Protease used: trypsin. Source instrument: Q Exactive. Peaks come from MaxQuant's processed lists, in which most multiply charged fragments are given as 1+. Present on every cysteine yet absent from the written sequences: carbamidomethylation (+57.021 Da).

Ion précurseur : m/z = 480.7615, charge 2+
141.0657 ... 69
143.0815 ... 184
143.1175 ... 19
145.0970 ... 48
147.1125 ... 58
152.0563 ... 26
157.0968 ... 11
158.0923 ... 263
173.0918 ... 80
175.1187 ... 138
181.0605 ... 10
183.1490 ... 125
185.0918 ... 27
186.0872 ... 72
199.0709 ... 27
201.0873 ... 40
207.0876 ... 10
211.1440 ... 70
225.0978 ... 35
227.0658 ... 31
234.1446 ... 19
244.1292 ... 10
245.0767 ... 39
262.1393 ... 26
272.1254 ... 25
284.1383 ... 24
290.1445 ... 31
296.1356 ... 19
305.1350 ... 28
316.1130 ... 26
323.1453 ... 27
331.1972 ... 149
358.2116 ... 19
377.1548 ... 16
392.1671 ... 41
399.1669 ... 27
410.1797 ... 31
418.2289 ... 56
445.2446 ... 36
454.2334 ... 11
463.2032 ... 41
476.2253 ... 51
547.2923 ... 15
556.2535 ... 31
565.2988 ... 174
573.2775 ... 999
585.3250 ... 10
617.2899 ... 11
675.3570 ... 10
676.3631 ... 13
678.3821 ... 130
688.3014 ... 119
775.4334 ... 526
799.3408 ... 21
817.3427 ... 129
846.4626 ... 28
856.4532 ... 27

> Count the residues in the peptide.
9 residues.

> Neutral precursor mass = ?
Computed: 959.508 Da. Method: (m/z − 1.00728) × 2.

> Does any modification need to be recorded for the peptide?
No, there is none to report.

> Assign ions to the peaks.
147.1125 is y1; 234.1446 is y2; 331.1972 is y3; 418.2289 is y4; 565.2988 is y5; 678.3821 is y6; 775.4334 is y7; 186.0872 is b2; 547.2923 is y5-H2O; 158.0923 is a2; 272.1254 is int. SPS; 358.2116 is int. PLF; 445.2446 is int. PLFS

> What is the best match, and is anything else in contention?
NAPLFSPSK (confidence 99%)

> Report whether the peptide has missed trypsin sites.
Zero.

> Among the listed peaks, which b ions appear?
b2.